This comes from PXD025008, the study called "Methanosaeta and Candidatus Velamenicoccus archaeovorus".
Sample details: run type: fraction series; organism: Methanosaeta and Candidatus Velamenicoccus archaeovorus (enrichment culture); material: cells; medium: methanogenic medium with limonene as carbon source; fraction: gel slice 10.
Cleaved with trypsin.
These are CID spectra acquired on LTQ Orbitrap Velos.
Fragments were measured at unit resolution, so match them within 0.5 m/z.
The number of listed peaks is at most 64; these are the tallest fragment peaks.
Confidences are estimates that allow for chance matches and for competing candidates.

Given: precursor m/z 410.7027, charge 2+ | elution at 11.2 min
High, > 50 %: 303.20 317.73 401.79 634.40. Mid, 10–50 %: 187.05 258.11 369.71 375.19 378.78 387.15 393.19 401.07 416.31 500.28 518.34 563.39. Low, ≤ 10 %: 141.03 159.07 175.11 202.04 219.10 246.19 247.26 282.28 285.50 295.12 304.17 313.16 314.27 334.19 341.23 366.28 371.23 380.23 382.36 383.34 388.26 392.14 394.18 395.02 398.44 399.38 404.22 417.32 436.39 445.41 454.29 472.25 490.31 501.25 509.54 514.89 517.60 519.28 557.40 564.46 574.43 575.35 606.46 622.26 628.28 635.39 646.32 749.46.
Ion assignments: 175.11: y1, 246.19: y2, 303.20: y3, 416.31: y4, 563.39: y5, 634.40: y6, 317.73: y6^2, 749.46: y7, 375.19: y7^2, 187.05: b2, 258.11: b3, 518.34: b5, 575.35: b6, 646.32: b7, 387.15: b4-H2O, 500.28: b5-H2O, 628.28: b7-H2O, 159.07: a2, 490.31: a5, 401.79: precursor-H2O^2, 388.26: b4-H2O iso1, 417.32: y4 iso1, 501.25: b5-H2O iso1, 519.28: b5 iso1, 564.46: y5 iso1, 635.39: y6 iso1
Matches: {"ADAM[Oxidation]IGAR": "confident"}
Modifications: oxidation on M4; Elemental formula: C32H57N11O12S; Calculated monoisotopic mass: 819.3909 Da; Precursor mass error: -0.0 ppm; Explained intensity: 73%; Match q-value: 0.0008; Observed mass: 819.391 Da; Order taken from the database: none